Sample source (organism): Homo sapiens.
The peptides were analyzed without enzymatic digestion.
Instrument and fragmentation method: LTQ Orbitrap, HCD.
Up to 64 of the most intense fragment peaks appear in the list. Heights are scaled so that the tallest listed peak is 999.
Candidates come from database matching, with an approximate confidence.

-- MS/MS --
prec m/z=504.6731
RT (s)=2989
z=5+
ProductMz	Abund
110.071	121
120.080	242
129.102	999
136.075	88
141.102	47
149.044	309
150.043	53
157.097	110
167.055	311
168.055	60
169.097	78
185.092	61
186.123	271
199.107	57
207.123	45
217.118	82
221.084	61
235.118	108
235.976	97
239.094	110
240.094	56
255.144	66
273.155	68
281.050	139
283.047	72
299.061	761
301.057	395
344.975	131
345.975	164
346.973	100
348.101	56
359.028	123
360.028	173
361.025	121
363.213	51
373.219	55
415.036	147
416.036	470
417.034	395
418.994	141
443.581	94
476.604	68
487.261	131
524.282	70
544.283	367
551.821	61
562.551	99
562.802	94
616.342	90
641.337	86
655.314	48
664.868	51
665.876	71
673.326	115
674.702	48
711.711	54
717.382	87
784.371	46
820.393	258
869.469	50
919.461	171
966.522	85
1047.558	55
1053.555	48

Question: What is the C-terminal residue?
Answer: Threonine [T].

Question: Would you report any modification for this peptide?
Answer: No modification to report.

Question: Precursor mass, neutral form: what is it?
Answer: First m/z − 1.00728, then × 5: 2518.329 Da.

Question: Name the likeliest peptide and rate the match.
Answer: GKSPEDLERLLPHKVFEGNRPT
Estimated probability: 99%

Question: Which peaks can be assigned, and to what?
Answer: imm H (110.071), imm F (120.080), b2-NH3 (169.097), b2 (186.123), y2-H2O (199.107), y2 (217.118), b3-H2O (255.144), b3 (273.155), internal-PHK (363.213), y3 (373.219), y4 (487.261), y9++ (524.282), y5 (544.283), b16+++ (616.342), y11++ (641.337), y6-H2O (655.314), y6 (673.326), y18+++ (717.382), y7 (820.393), y8 (919.461), y9 (1047.558)